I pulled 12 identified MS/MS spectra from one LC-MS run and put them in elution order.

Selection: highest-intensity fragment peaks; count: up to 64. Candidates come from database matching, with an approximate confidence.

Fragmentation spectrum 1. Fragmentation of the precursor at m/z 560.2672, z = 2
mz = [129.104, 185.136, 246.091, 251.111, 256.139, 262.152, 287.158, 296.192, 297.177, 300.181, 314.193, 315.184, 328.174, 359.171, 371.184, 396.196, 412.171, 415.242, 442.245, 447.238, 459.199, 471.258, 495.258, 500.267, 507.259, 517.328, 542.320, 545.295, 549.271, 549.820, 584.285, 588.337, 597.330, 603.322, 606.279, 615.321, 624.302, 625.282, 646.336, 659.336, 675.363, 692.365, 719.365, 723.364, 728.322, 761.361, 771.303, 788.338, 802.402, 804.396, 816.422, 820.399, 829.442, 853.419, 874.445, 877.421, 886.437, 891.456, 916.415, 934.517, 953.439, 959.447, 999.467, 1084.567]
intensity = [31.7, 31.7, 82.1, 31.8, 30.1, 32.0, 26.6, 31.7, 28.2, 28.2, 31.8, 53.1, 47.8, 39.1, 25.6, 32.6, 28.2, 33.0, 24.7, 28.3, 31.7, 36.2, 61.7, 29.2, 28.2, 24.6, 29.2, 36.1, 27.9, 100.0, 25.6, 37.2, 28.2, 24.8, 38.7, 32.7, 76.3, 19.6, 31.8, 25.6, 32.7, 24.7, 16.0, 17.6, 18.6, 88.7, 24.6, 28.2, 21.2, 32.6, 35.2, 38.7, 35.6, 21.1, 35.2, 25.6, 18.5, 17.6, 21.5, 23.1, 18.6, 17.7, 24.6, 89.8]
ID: MNLHEYQGK
Estimated probability: 98%
Elemental formula: C48H74N14O15S
Matched intensity: 22%
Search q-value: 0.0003
Explained peaks: {"y1-H2O+": 129.104, "b2+": 246.091, "b3+": 359.171, "y4+": 495.258, "y5+": 624.302, "b5+": 625.282, "y6+": 761.361, "b6+": 788.338, "y7+": 874.445, "b7+": 916.415}

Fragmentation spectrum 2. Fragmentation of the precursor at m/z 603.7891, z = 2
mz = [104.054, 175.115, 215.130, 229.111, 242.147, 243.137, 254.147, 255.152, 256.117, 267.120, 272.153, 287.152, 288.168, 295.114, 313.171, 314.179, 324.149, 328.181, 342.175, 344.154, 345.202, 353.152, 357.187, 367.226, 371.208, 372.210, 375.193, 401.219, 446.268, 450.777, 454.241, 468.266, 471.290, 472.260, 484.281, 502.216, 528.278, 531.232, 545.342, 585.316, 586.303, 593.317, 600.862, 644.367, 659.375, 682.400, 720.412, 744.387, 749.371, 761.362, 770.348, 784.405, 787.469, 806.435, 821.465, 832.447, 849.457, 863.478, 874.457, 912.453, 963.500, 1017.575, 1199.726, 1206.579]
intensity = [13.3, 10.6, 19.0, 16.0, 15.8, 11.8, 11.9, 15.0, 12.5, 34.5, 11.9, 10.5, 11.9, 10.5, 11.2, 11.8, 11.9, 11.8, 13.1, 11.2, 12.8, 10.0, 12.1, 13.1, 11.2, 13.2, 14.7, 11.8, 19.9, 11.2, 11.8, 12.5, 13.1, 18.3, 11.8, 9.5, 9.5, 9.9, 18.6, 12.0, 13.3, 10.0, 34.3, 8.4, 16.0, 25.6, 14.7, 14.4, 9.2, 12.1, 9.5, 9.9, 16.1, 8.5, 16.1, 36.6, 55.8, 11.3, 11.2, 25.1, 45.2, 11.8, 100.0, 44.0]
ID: MYDDHVGTLR
Estimated probability: 90%
Elemental formula: C51H79N15O17S
Matched intensity: 14%
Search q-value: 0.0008
Explained peaks: {"imm. M": 104.054, "a2+": 267.120, "b2+": 295.114, "y4+": 446.268, "y5+": 545.342, "y6+": 682.400, "y8+": 912.453}

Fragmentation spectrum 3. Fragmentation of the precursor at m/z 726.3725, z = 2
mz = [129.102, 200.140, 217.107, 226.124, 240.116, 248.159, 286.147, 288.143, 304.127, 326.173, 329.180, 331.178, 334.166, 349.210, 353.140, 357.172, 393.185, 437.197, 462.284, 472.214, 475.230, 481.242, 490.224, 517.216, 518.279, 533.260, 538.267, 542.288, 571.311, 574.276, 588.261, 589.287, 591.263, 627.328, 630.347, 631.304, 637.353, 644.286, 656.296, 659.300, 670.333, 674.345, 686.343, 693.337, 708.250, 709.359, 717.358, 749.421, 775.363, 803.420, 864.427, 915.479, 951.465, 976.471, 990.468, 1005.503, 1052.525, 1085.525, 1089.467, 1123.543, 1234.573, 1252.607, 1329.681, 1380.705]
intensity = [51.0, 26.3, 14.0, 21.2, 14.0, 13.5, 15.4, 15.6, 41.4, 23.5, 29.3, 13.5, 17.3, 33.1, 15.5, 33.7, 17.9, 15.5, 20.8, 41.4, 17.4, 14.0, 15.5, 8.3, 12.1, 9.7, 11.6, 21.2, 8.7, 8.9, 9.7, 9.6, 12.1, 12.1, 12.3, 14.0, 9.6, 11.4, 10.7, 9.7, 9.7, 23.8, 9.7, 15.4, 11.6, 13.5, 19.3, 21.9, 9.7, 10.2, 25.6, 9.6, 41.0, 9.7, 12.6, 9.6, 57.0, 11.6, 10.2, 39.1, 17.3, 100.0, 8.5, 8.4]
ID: AKEATSDTWITTK
Estimated probability: 99%
Elemental formula: C63H102N16O23
Matched intensity: 41%
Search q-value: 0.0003
Explained peaks: {"y1-H2O+": 129.102, "b2+": 200.140, "y2+": 248.159, "b3+": 329.180, "y3+": 349.210, "y4+": 462.284, "prec-H2O++": 717.358, "y6+": 749.421, "y8+": 951.465, "b9+": 990.468, "y9+": 1052.525, "b10-H2O+": 1085.525, "y10+": 1123.543, "y11-H2O+": 1234.573, "y11+": 1252.607, "y12+": 1380.705}

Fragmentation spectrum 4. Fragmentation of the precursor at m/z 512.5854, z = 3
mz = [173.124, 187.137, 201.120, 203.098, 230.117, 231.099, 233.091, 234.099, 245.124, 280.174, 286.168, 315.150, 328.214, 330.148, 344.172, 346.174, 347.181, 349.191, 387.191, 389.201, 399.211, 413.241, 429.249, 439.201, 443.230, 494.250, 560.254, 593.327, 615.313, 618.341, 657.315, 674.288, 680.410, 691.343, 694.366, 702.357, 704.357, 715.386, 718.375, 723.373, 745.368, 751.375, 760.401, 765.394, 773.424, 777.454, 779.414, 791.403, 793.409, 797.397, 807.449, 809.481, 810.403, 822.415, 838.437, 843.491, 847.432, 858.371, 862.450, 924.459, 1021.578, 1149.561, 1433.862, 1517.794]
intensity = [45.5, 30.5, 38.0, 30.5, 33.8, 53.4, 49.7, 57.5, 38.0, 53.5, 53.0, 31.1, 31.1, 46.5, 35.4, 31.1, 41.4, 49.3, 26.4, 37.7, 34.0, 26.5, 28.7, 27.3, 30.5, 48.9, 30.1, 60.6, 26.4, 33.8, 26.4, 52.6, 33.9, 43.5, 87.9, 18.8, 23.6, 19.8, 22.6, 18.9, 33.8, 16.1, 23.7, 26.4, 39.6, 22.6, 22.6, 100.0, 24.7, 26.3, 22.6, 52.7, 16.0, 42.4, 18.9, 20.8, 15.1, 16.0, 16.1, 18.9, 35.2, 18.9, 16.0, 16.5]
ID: TELSENAPTMIAMK
Estimated probability: 90%
Elemental formula: C64H110N16O23S2
Matched intensity: 18%
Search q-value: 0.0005
Explained peaks: {"b2+": 231.099, "y3+": 349.191, "b5+": 560.254, "b6+": 674.288, "y6+": 694.366, "y7+": 791.403, "y8+": 862.450}

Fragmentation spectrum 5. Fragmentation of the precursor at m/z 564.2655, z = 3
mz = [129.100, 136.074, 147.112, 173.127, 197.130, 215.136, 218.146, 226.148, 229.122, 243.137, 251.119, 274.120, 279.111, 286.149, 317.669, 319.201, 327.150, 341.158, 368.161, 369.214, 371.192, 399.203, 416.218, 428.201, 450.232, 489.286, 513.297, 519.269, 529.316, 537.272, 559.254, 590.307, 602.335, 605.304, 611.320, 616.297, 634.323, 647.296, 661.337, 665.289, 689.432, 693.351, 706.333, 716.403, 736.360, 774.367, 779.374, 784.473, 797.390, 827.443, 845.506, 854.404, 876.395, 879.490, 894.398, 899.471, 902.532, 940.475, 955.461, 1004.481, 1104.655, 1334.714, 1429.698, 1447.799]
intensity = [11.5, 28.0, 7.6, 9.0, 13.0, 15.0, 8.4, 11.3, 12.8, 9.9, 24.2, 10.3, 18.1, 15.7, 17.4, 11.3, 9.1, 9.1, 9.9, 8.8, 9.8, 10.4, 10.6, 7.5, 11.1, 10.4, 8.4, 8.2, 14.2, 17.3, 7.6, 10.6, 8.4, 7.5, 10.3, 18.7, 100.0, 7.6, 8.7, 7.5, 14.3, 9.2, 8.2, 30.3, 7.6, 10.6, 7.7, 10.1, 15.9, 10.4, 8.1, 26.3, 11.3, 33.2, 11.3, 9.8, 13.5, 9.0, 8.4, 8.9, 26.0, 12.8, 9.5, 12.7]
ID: MFISEGATGYPSMTAK
Estimated probability: 99%
Elemental formula: C74H115N17O24S2
Matched intensity: 40%
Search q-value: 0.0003
Explained peaks: {"y1-H2O+": 129.100, "imm. Y": 136.074, "y1+": 147.112, "y2+": 218.146, "a2+": 251.119, "y6++": 317.669, "y3+": 319.201, "y7++": 399.203, "y4+": 450.232, "y5-H2O+": 519.269, "y5+": 537.272, "y6+": 634.323, "b6-H2O+": 647.296, "b6+": 665.289, "y7-H2O+": 779.374, "y7+": 797.390, "y8+": 854.404, "b9-H2O+": 876.395, "b9+": 894.398, "y9+": 955.461}

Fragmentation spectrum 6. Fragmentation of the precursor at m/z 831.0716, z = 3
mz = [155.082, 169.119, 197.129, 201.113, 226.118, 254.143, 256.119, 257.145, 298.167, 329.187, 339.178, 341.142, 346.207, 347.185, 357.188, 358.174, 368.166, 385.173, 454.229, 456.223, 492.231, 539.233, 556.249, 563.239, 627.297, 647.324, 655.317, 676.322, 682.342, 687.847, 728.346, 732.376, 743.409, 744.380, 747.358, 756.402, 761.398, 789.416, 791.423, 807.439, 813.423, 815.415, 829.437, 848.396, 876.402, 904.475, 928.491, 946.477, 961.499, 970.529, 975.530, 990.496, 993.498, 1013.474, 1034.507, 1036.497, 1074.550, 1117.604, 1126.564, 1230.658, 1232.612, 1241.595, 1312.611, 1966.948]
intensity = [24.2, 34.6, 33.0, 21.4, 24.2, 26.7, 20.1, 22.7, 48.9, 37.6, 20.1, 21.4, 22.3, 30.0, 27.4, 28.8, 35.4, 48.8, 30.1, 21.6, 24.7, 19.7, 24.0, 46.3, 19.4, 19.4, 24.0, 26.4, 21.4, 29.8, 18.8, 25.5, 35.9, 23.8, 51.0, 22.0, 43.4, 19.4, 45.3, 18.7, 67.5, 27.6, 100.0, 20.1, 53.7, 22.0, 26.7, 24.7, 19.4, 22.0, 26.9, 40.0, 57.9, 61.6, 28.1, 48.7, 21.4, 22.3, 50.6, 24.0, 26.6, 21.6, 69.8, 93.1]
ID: AGVPVTPGTEGNVADIHEALSEGDR
Estimated probability: 90%
Elemental formula: C104H167N31O40
Matched intensity: 26%
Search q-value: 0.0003
Explained peaks: {"int(PGTE)": 385.173, "y5+": 563.239, "y6+": 676.322, "y7+": 747.358, "y8+": 876.402, "y9+": 1013.474, "y10+": 1126.564, "b14-H2O+": 1232.612, "y11+": 1241.595, "y12+": 1312.611, "y19+": 1966.948}

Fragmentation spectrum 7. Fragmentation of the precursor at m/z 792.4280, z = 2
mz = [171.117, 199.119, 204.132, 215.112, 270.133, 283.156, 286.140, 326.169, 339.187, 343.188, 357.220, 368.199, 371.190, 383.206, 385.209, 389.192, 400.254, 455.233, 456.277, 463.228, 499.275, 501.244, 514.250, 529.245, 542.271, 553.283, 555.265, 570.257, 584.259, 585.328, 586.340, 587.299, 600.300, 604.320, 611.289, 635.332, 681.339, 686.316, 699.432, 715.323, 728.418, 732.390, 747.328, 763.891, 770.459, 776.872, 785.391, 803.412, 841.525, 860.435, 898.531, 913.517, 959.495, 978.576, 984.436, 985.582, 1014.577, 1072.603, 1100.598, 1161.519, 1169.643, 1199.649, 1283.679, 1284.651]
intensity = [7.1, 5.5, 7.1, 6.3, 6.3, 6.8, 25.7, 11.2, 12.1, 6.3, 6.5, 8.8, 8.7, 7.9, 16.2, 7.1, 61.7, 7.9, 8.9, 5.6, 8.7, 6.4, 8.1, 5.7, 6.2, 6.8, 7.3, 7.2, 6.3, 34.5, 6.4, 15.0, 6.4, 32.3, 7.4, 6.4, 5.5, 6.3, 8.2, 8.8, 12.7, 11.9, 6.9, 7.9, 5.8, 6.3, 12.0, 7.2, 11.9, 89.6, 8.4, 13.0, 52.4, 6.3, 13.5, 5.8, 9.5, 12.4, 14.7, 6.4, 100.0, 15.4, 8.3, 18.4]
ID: GLDVVDSGAAISVPVGK
Estimated probability: 90%
Elemental formula: C69H118N18O24
Matched intensity: 20%
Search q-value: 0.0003
Explained peaks: {"y2+": 204.132, "b3+": 286.140, "b4+": 385.209, "y4+": 400.254, "y7+": 699.432, "y9+": 841.525, "y10+": 898.531, "y11+": 985.582, "y12+": 1100.598, "y13+": 1199.649}

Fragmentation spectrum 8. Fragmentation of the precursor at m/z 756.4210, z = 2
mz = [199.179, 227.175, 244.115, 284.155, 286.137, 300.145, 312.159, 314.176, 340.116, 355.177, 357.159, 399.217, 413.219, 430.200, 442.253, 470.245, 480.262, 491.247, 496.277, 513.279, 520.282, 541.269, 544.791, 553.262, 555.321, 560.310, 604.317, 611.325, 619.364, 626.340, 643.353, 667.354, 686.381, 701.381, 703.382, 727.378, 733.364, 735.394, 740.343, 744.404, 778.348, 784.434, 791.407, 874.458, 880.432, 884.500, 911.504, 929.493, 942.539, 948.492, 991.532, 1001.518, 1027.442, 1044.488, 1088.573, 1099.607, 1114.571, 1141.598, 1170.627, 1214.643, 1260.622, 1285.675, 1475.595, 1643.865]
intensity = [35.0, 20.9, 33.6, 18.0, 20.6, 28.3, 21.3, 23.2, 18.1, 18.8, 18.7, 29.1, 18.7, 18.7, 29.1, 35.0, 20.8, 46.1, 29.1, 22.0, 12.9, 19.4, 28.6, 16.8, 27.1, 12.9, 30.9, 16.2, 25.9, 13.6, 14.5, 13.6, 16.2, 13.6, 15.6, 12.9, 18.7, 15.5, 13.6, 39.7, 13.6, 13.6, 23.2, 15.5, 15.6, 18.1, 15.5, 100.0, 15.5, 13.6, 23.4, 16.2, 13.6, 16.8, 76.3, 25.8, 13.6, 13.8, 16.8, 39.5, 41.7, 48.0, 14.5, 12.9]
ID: LIADGLPVEIGGTEK
Estimated probability: 90%
Elemental formula: C67H114N16O23
Matched intensity: 26%
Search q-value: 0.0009
Explained peaks: {"a2+": 199.179, "b2+": 227.175, "y5+": 491.247, "int(PVEIG)": 496.277, "y10-NH3++": 513.279, "y7+": 733.364, "y9+": 929.493, "y11+": 1099.607, "y12+": 1214.643, "y13+": 1285.675}

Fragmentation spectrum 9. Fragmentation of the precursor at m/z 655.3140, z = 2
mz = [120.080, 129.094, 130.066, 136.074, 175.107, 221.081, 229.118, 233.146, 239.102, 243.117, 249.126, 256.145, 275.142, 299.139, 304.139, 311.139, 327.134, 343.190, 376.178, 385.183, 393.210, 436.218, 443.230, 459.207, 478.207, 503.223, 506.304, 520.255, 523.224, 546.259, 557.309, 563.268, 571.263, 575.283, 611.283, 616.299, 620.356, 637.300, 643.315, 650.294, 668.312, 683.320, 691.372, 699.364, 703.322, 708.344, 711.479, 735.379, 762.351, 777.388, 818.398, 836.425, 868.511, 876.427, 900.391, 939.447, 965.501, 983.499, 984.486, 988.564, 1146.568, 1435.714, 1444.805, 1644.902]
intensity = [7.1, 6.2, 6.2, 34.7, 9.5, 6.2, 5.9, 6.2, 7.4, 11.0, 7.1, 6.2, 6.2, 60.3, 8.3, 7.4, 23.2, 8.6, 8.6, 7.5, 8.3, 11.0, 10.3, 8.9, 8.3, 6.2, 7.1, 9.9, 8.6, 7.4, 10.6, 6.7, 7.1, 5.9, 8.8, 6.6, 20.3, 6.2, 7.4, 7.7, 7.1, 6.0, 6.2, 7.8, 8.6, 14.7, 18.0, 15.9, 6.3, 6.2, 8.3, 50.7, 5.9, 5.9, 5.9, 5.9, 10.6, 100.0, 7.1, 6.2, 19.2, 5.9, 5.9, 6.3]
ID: YYFTDNLFAR
Estimated probability: 99%
Elemental formula: C63H84N14O17
Matched intensity: 49%
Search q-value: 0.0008
Explained peaks: {"imm. F": 120.080, "imm. Y": 136.074, "int(FT)": 249.126, "a2+": 299.139, "int(YF)": 311.139, "b2+": 327.134, "y4+": 506.304, "y5+": 620.356, "y6+": 735.379, "y7+": 836.425, "b7-NH3+": 900.391, "y8-H2O+": 965.501, "y8+": 983.499, "y9+": 1146.568}

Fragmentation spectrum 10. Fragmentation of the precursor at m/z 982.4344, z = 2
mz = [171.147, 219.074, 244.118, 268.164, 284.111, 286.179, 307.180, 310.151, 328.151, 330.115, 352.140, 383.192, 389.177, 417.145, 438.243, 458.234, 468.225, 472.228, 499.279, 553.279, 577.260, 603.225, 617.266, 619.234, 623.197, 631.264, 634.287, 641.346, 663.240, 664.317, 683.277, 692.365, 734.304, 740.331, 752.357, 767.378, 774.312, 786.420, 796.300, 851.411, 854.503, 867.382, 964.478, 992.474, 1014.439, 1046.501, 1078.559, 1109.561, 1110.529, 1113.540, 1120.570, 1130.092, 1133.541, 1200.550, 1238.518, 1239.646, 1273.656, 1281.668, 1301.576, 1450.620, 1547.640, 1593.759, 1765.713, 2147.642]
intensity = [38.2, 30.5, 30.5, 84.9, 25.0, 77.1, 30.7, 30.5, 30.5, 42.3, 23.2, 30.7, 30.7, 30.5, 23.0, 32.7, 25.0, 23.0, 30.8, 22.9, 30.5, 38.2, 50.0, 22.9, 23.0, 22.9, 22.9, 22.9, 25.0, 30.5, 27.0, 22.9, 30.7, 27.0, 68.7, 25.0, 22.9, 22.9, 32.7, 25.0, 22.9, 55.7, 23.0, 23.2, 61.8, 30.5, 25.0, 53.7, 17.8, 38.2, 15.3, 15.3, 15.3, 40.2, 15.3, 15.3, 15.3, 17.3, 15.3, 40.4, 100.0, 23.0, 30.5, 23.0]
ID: VVSMPC[+45.9877]TSVFDAQDAGYK
Estimated probability: 90%
Explained peaks: {"a2+": 171.147, "b3-H2O+": 268.164, "b3+": 286.179, "y4+": 438.243, "y7+": 752.357, "y8+": 867.382, "y9+": 1014.439, "y10+": 1113.540, "y11+": 1200.550, "y12+": 1301.576, "y13+": 1450.620, "y14+": 1547.640, "y16+": 1765.713}

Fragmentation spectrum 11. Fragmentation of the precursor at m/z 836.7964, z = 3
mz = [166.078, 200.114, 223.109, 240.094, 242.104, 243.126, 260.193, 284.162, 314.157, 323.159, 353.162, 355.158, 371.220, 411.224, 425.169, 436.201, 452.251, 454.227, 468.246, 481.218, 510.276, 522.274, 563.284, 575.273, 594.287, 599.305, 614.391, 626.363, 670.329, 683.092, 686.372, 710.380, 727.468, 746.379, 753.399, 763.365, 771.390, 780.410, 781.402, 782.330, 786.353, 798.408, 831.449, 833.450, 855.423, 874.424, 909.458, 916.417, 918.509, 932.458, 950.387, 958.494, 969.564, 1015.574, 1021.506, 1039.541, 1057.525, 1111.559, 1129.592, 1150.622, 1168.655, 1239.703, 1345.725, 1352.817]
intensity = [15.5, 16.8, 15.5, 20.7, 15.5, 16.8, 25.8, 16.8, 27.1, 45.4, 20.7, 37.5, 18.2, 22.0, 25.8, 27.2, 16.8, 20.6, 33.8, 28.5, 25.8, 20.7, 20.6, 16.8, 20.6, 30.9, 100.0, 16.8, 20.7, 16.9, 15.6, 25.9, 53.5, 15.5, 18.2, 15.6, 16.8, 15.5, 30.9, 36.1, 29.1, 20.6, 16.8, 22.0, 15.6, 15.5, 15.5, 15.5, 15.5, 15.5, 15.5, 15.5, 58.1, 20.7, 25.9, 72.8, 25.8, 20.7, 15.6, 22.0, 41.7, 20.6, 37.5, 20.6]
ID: QQTLQQASTAVLAQANQLPSAVLK
Estimated probability: 90%
Elemental formula: C108H186N32O36
Matched intensity: 27%
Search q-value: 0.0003
Explained peaks: {"b2-NH3+": 240.094, "y2+": 260.193, "b4-NH3+": 454.227, "b5+": 599.305, "y6+": 614.391, "y7+": 727.468, "b7-H2O+": 780.410, "b7+": 798.408, "y9+": 969.564, "b10+": 1057.525, "y11+": 1168.655, "y12+": 1239.703}

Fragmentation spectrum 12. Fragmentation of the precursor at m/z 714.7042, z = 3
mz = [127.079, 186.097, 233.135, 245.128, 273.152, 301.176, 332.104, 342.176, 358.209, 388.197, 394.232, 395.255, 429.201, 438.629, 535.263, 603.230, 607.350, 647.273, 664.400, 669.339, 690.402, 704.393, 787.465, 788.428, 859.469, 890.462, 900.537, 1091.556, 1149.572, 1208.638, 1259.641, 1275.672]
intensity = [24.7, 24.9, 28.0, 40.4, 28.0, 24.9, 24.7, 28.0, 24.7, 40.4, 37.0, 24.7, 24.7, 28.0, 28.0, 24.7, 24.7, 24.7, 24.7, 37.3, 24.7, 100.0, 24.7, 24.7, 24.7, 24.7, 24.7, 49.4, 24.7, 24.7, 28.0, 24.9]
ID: MLEPVVVDPASNWPLFAEK
Estimated probability: 90%
Elemental formula: C100H152N22O28S
Matched intensity: 30%
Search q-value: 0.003
Explained peaks: {"b2+": 245.128, "int(PLF)": 358.209, "y5+": 607.350, "y6+": 704.393, "y7+": 890.462, "y9+": 1091.556, "y11+": 1259.641}

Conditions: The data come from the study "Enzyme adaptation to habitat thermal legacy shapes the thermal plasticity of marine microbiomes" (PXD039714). Native proteomes of marine sediment microbial communities from sites along a latitudinal temperature gradient were analysed by shotgun proteomics. The study asks whether enzyme thermal adaptation to habitat temperature (mean annual temperature and variability) explains microbiome thermal plasticity. The sample: organism: marine sediment microbial community; material: marine sediment proteome. Proteolysis was carried out with trypsin. The experiment used TripleTOF 5600 as its mass spectrometer.